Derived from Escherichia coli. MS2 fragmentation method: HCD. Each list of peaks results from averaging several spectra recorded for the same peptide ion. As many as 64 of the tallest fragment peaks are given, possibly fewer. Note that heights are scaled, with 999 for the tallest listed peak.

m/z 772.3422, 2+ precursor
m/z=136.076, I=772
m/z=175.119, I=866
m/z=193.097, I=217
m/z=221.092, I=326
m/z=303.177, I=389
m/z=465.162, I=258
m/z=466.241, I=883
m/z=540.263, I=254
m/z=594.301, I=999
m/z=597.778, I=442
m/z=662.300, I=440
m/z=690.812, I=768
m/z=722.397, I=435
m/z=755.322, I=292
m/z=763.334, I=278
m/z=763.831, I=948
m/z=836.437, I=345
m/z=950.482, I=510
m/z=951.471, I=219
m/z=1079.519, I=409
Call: YGEDENNKQYQR (high, 99%)
Modified residues: none | Share of listed intensity explained: 97% | Cleavages seen: 11 of 11 | Organism: Escherichia coli
Peak identities: 136.076 (imm Y), 175.119 (y1), 193.097 (a2), 221.092 (b2), 303.177 (y2), 465.162 (b4), 466.241 (y3), 540.263 (y8^2+), 594.301 (y4), 597.778 (y9^2+), 662.300 (y10^2+), 690.812 (y11^2+), 722.397 (y5), 763.334 (precursor-H2O^2+), 763.831 (precursor-NH3^2+), 836.437 (y6), 950.482 (y7), 951.471 (y7 iso1), 1079.519 (y8)